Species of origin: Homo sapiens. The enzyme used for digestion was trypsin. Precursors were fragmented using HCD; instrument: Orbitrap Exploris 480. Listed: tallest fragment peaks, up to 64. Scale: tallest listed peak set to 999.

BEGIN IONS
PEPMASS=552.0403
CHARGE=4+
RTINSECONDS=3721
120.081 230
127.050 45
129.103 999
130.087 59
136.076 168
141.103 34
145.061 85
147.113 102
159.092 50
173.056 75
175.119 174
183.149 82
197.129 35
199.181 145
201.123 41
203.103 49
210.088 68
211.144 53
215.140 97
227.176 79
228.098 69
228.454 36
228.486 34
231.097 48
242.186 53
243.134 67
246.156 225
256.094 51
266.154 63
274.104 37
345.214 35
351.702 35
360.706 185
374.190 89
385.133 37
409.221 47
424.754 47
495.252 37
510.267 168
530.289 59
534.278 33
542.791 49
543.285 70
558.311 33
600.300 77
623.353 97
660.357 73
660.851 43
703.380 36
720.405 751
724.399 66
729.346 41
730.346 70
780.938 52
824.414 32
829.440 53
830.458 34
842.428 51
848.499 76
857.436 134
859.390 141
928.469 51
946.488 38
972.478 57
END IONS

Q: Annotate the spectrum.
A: 175.119 (y1); 409.221 (y3); 510.267 (y4); 623.353 (y5); 720.405 (y6); 360.706 (y6^2); 848.499 (y7); 424.754 (y7^2); 660.357 (y11^2); 724.399 (y12^2); 780.938 (y13^2); 173.056 (b2); 274.104 (b3); 703.380 (y6-NH3); 351.702 (y6-H2O^2); 256.094 (b3-H2O); 385.133 (b4-H2O); 145.061 (a2); 120.081 (imm. F)

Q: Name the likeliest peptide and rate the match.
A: DGTELELKENDIKPLTSFR [99%]